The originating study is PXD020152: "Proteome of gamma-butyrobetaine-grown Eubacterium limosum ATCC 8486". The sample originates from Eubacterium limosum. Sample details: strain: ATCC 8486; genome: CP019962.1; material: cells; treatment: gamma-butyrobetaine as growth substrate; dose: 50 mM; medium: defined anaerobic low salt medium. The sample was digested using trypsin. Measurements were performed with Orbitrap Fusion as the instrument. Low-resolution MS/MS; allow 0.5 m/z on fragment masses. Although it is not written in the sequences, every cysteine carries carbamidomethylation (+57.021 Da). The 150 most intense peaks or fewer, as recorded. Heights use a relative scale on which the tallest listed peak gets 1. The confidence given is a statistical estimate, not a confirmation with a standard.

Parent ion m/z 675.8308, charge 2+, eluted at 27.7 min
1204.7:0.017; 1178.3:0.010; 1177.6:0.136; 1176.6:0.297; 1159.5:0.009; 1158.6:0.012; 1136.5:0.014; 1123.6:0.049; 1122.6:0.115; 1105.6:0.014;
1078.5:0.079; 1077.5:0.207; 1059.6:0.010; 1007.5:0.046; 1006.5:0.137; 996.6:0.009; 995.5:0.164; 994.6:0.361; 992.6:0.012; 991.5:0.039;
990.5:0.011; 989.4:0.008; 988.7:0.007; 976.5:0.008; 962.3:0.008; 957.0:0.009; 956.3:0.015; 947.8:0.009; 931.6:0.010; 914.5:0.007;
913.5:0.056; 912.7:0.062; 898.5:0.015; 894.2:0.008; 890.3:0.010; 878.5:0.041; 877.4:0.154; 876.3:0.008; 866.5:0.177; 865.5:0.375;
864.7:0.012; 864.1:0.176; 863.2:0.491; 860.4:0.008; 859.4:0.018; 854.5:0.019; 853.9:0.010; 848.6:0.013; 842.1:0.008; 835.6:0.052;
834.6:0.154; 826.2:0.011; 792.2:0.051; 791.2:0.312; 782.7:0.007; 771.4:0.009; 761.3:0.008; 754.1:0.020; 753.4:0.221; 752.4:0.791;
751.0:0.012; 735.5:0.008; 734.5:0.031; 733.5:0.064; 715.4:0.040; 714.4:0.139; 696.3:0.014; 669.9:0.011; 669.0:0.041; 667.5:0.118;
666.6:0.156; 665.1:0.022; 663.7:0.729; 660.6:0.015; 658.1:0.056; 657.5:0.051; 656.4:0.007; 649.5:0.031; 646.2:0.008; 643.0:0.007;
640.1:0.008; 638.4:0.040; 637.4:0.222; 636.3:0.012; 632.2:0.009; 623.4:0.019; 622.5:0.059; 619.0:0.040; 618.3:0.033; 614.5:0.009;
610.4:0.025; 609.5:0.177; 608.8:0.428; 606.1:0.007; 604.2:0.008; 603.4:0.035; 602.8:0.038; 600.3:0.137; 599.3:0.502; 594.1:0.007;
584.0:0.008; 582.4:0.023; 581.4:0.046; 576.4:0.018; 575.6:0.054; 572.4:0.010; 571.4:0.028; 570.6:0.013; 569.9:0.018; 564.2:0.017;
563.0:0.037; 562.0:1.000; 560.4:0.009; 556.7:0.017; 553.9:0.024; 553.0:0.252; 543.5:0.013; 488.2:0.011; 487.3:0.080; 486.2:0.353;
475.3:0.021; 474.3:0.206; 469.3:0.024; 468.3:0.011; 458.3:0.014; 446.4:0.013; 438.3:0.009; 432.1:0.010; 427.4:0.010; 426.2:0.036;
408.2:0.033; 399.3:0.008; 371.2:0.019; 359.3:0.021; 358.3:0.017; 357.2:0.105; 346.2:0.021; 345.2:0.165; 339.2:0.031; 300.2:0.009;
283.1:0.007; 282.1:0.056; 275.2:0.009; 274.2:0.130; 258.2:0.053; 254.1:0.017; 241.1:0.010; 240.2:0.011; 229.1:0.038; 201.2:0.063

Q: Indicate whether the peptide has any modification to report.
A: Nope.

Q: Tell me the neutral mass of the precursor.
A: The calculation (m/z − 1.00728) × 2 returns 1349.647 Da.

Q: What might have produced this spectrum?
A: DIQEIDYEAVR 0.99

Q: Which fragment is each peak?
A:
201.2 → a2+
229.1 → b2+
274.2 → y2+
339.2 → b3-H2O+
345.2 → y3+
357.2 → b3+
358.3 → b3+ iso1
469.3 → b4-NH3+
474.3 → y4+
475.3 → y4+ iso1
486.2 → b4+
487.3 → b4+ iso1
553.0 → y9-H2O++
562.0 → y9++
581.4 → b5-H2O+
599.3 → b5+
600.3 → b5+ iso1
609.5 → y10-H2O++
637.4 → y5+
638.4 → y5+ iso1
666.6 → prec-H2O++
714.4 → b6+
715.4 → b6+ iso1
752.4 → y6+
753.4 → y6+ iso1
865.5 → y7+
866.5 → y7+ iso1
877.4 → b7+
878.5 → b7+ iso1
994.6 → y8+
995.5 → y8+ iso1
1006.5 → b8+
1007.5 → b8+ iso1
1077.5 → b9+
1078.5 → b9+ iso1
1122.6 → y9+
1123.6 → y9+ iso1
1176.6 → b10+
1177.6 → b10+ iso1

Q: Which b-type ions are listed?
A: b2, b3, b4, b5, b6, b7, b8, b9 and b10.

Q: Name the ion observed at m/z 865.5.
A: m/z 865.5 is due to y7+, that is, the last 7 residues (IDYEAVR), charge 1+.